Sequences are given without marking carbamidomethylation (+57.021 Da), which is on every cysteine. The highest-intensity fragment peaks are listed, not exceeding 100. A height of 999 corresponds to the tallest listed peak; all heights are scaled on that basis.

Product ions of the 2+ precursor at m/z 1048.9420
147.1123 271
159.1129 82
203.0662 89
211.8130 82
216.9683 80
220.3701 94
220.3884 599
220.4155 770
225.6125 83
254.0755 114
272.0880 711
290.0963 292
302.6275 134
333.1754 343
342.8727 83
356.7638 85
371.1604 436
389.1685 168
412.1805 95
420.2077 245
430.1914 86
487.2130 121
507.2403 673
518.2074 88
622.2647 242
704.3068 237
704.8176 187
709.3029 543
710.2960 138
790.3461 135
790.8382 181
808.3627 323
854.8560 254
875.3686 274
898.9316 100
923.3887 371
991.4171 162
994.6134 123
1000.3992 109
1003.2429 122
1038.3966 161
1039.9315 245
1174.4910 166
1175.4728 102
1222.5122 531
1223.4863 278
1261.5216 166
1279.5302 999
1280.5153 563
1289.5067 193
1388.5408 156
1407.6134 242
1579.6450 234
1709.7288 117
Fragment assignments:
* 147.1123 = y1
* 333.1754 = y3
* 420.2077 = y4
* 507.2403 = y5
* 622.2647 = y6
* 709.3029 = y7
* 808.3627 = y8
* 923.3887 = y9
* 1222.5122 = y12
* 1279.5302 = y13
* 1407.6134 = y14
* 704.3068 = y14++
* 1579.6450 = y16
* 790.3461 = y16++
* 854.8560 = y17++
* 991.4171 = y20++
* 203.0662 = b2
* 290.0963 = b3
* 389.1685 = b4
* 518.2074 = b5
* 875.3686 = b9
* 1174.4910 = b12
* 1289.5067 = b13
* 1261.5216 = y13-H2O
* 272.0880 = b3-H2O
* 371.1604 = b4-H2O
* 1039.9315 = precursor-H2O++
* 430.1914 = internal EGDK
Proposed peptide: DSSVEGDKGPSDDVSDSSGEK 99%
Calculated monoisotopic mass: 2095.8665 Da; Precursor error: +1.4 ppm; From protein: Endoplasmin, putative (PF3D7_1222300, Q8I0V4); Organism: Plasmodium falciparum; Precursor neutral mass: 2095.869 Da

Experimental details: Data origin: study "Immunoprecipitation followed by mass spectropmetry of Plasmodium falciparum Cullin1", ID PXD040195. Taxon: Plasmodium falciparum 3D7. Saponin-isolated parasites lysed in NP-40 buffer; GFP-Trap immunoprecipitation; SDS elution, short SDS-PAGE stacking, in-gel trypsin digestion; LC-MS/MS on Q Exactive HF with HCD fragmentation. Recorded for this sample: material: parasite lysate (asexual erythrocytic stages); genotype: GFP-expressing control; treatment: GFP-Trap immunoprecipitation; time: asynchronous culture; medium: RPMI 1640-albumax with human erythrocytes; extract: GFP-Trap eluate, in-gel tryptic digest. Digestion of the proteins employed trypsin. Data were collected with HCD fragmentation on Q Exactive HF.